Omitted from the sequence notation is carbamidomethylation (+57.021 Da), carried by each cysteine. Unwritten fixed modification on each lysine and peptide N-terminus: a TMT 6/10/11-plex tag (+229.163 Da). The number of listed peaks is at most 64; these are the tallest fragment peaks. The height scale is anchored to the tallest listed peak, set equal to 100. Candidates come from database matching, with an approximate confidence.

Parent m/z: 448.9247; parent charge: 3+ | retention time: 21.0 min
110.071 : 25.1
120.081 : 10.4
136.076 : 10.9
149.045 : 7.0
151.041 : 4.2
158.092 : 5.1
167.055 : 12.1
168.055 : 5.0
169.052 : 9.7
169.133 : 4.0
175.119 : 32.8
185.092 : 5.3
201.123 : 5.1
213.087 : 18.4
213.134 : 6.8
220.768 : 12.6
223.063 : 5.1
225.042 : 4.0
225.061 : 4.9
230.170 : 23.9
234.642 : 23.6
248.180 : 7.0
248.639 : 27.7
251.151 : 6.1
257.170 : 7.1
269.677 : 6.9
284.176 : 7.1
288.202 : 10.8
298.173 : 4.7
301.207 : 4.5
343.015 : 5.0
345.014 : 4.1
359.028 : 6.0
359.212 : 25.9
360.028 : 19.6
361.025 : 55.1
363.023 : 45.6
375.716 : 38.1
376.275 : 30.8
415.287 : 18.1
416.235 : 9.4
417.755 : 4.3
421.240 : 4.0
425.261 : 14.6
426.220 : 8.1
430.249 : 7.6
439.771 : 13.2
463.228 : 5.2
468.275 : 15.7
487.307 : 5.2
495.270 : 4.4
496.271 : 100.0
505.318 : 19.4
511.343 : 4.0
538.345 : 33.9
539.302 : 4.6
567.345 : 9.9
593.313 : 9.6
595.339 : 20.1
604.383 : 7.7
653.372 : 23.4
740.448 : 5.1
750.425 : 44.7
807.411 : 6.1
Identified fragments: 175.119 [y1 +R], 288.202 [y2 +I], 425.261 [y3 +H], 213.134 [y3^2], 538.345 [y4 +I], 269.677 [y4^2], 653.372 [y5 +D], 750.425 [y6 +P], 375.716 [y6^2], 359.212 [b1 +E], 496.271 [b2 +H], 248.639 [b2^2], 595.339 [b3 +V], 298.173 [b3^2], 158.092 [y1-17], 468.275 [a2], 567.345 [a3], 185.092 [internal-PD-28], 213.087 [internal-PD], 251.151 [internal-IH], 463.228 [internal-PDIH], 110.071 [immonium H], 230.170 [intact tag]
Best match: EHVPDIHIR (almost certain, 99%)
Chemical formula: C57[13C]4H98N17[15N]O16
Explained intensity: 53%
Backbone bonds with an ion: 8 of 8
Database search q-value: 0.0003
From protein: Uncharacterized protein (E8L03_15540, A0ABX6NJ69)
Organism: Oceanidesulfovibrio marinus
Neutral mass: 1343.752 Da
Residues the ladder does not order: none
Further peaks fit a co-eluting peptide: AEYVDLGHGR/3 at m/z 449.24, with 426.220 [y4], 430.249 [b2], 539.302 [y5], 593.313 [b3], 807.411 [b5]

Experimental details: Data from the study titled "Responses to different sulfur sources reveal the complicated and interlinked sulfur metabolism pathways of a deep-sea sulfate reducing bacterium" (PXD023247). Sample species: Oceanidesulfovibrio marinus. Conditions of this sample: run type: fraction series; strain: CS1; material: cells. The digesting enzyme was trypsin. Instrument = Q Exactive Plus; fragmentation = HCD.